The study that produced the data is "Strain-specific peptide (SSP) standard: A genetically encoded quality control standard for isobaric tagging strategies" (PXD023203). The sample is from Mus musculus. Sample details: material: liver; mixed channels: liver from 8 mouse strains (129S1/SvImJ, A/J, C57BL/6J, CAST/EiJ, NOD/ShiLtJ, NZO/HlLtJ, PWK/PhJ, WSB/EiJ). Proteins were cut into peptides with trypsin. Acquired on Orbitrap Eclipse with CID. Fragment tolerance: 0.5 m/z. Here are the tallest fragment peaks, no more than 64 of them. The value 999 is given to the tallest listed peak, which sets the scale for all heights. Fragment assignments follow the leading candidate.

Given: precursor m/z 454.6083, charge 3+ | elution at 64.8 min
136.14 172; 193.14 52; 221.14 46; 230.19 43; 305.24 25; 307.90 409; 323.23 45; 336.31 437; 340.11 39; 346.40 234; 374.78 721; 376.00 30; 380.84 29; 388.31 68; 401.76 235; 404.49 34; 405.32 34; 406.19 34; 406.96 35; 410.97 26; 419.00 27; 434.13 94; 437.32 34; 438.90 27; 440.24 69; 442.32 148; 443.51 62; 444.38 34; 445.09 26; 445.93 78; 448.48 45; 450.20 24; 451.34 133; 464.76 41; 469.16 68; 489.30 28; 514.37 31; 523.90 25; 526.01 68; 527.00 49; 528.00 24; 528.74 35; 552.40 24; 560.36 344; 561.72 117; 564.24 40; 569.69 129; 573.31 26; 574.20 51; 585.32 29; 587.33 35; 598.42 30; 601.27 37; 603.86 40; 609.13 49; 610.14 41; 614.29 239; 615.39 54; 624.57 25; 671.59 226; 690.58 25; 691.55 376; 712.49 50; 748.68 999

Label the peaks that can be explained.
  748.68 b5
  374.78 b5^2
  336.31 y3^2
  307.90 y2^2
  691.55 b4
  560.36 b3
  614.29 y2
  401.76 y4^2
  346.40 b4^2
  671.59 y3
  136.14 Y immonium
  451.34 y1
  615.39 y2 isotope
  489.30 b2

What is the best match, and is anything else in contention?
[+304.2071]-ALAMGYK[+304.2071] [99%]